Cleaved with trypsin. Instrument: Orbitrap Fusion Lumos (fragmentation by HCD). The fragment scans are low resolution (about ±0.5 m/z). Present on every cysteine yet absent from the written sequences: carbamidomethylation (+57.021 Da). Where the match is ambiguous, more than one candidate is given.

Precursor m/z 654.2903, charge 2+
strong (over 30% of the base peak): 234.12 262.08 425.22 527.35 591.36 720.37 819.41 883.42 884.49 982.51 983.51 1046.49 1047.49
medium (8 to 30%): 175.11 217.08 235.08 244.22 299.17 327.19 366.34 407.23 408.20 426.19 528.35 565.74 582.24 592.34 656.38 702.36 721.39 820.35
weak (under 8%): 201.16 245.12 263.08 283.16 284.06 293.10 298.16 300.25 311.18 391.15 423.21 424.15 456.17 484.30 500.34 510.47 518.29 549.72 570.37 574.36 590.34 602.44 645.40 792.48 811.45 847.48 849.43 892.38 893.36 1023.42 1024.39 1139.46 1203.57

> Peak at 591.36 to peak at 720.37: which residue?
Taking the difference yields 129.01, in agreement with glutamate (E), residue mass 129.04.

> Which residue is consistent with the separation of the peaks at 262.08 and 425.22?
It works out to 163.14, which fits tyrosine (Y) (residue mass 163.06).

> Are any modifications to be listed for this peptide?
Yes, the peptide has oxidation on M8.

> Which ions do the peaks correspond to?
y1+ at 175.11; y3+ at 423.21; y5+ at 591.36; y6+ at 720.37; y7+ at 883.42; y8+ at 1046.49; b2+ at 262.08; b3+ at 425.22; y5-NH3+ at 574.36; y6-H2O+ at 702.36; b2-H2O+ at 244.22; b3-H2O+ at 407.23; b4-H2O+ at 570.37; a2+ at 234.12; p-H2O++ at 645.40; b3+ M+1 at 426.19; y5+ M+1 at 592.34; y6+ M+1 at 721.39; y7+ M+1 at 884.49; y8+ M+1 at 1047.49

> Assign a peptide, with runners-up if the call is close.
NFYYEPAM[Oxidation]TR, confident

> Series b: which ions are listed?
b2 and b3.

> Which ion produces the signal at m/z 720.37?
The ion y6+ gives the peak at m/z 720.37; it corresponds to the last 6 residues (EPAMTR), charge 1+.